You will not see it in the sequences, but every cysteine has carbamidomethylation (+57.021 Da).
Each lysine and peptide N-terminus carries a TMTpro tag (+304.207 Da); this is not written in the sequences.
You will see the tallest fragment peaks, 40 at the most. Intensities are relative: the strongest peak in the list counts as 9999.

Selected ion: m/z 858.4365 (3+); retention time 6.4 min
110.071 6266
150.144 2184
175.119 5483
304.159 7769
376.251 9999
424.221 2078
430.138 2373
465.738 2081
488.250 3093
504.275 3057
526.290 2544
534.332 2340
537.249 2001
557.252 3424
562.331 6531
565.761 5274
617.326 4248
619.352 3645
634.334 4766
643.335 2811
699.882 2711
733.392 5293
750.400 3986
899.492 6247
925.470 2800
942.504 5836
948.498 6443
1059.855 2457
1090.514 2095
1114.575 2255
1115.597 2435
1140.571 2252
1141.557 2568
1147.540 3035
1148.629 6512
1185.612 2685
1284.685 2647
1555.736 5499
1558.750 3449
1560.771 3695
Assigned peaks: y1+ = 175.119; y2+ = 304.159; y5+ = 617.326; y8+ = 942.504; b1+ = 376.251; b2+ = 562.331; b3+ = 619.352; b4+ = 733.392; b7+ = 1090.514; b8+ = 1147.540; y8-NH3+ = 925.470; y10-NH3+ = 1140.571; a2+ = 534.332
Sequences that fit:
- AWGNNQDGVVASQPAR[+0.9840]VVDER [fairly confident, 85%]
Modified residues: citrullination on R16 | Theoretical neutral mass: 2572.2955 Da | Precursor mass error: -3.0 ppm | Matched intensity: 39% | Backbone bonds with an ion: 10 of 20 | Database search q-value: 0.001 | Source protein: Synaptosomal-associated protein 25 (SNAP25, P60880)

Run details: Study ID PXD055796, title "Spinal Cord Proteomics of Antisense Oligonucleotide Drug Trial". The sample comes from Homo sapiens. Sample conditions: run type: fraction series; material: spinal cord tissue; extract: high-pH reversed-phase peptide fraction; fraction: 55. The sample was digested using trypsin. Fragment spectra were generated by HCD and measured on Orbitrap Astral.